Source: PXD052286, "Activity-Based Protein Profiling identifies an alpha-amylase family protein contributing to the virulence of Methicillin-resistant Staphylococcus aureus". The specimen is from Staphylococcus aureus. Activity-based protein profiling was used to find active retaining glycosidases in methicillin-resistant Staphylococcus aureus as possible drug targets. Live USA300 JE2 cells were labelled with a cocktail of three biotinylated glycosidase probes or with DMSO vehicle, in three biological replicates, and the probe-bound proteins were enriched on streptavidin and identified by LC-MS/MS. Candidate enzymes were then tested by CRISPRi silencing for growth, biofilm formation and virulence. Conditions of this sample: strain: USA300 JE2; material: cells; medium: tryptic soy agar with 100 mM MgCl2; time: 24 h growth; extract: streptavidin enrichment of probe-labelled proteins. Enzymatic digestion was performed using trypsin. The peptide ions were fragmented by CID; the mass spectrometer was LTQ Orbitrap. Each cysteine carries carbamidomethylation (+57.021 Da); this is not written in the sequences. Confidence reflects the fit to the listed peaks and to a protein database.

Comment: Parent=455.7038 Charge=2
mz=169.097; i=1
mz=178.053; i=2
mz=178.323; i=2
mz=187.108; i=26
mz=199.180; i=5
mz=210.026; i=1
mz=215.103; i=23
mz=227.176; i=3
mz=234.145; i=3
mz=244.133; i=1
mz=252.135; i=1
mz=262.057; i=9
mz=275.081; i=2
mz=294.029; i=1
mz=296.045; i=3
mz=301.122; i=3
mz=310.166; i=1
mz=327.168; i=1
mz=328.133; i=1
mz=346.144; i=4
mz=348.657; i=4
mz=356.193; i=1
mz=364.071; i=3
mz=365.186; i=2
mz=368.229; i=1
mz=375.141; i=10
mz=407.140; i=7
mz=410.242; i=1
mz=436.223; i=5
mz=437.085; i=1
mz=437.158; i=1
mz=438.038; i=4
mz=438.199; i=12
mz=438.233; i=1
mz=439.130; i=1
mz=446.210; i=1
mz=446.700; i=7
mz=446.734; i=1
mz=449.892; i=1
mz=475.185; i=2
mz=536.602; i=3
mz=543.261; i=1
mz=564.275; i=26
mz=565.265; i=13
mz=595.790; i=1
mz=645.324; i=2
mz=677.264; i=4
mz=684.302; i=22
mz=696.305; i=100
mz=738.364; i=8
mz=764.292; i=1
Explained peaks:
a2: 187.108
b2: 215.103
y2: 234.145
b3-H2O: 328.133
b3: 346.144
y6²⁺: 348.657
y3: 365.186
y4: 436.223
parent-H2O²⁺: 446.700
b4: 475.185
y5: 565.265
b6: 677.264
y6: 696.305
b7: 764.292
Best hit: DVMEAMSK
Posterior probability: 99%
Mods: none | Elemental formula: C36H63N9O14S2 | Calculated monoisotopic mass: 909.3936 Da | Precursor error: -0.6 ppm | From protein: Glycerol kinase (glpK, P63741) | Neutral mass: 909.393 Da